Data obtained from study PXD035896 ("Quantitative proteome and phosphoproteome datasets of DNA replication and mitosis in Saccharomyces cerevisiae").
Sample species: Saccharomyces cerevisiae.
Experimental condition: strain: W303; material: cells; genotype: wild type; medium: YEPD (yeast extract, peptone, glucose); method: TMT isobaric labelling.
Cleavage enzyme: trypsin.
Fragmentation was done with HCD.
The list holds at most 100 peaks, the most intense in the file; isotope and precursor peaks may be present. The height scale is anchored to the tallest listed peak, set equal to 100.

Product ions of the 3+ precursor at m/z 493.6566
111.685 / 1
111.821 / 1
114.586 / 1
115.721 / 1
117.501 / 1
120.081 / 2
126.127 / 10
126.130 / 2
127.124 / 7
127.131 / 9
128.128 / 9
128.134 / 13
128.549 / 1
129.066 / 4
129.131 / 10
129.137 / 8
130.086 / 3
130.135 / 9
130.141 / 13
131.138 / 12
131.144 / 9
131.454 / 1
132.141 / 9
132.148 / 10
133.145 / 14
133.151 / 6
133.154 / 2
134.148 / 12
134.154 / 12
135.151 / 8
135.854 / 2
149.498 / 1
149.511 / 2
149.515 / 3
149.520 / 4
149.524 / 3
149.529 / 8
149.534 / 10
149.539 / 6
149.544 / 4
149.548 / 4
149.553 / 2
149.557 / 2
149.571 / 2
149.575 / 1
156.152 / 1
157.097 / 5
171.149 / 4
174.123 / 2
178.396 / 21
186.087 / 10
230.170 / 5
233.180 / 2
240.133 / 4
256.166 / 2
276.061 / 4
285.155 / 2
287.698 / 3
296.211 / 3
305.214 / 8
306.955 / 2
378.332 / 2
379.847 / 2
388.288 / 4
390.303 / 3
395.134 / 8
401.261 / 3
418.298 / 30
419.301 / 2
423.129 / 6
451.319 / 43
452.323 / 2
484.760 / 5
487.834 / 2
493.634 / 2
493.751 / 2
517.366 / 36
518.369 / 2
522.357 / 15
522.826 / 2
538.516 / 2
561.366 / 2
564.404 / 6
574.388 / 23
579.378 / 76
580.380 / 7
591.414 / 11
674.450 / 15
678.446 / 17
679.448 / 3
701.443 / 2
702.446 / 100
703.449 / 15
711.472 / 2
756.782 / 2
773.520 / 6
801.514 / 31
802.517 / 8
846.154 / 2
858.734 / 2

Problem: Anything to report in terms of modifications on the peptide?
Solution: The answer is yes: a TMTpro tag on the N-terminus and a TMTpro tag on K9.

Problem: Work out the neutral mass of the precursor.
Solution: The neutral mass is 1477.948 Da, from (m/z − 1.00728) × 3.

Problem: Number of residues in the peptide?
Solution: 9 residues long.

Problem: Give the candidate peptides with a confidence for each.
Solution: (tmtpro)-LVGQVVGAK(tmtpro)
P(correct): 0.99

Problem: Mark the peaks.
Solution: b_4+ (702.446) | y_3+ (579.378) | y_1+ (451.319) | b_2+ (517.366) | b_5+ (801.514) | b_1+ (418.298) | b_3+ (574.388) | y_4+ (678.446) | y_2+ (522.357) | a_4+ (674.450) | b_4+ isotope (703.449) | reporter (133.145) | reporter (128.134) | reporter (130.141) | reporter (131.138) | reporter (134.154) | reporter (134.148) | reporter (132.148) | GQ internal (186.087) | reporter (126.127) | reporter (129.131) | reporter (128.128) | reporter (131.144) | reporter (130.135) | reporter (132.141) | reporter (127.131) | intact tag (305.214) | reporter (135.151) | reporter (129.137) | b_5+ isotope (802.517) | reporter (127.124) | y_3+ isotope (580.380) | a_5+ (773.520) | reporter (133.151) | VG internal (157.097) | GA internal (129.066) | a_1+ (390.303) | y_4+ isotope (679.448) | y_3-H2O+ (561.366) | y_1+ isotope (452.323) | b_1+ isotope (419.301) | b_2+ isotope (518.369) | VGQ internal (285.155) | VVG internal (256.166) | y_8-NH3++ (522.826) | reporter (126.130) | reporter (133.154)

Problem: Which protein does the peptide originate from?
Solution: Eukaryotic translation initiation factor 2 subunit gamma (GCD11, P32481), residues 412 to 420.

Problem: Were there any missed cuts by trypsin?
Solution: Count: 0.

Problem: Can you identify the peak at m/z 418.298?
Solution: The peak at m/z 418.298 is assigned to b_1+, which represents the first residue (L), charge 1+.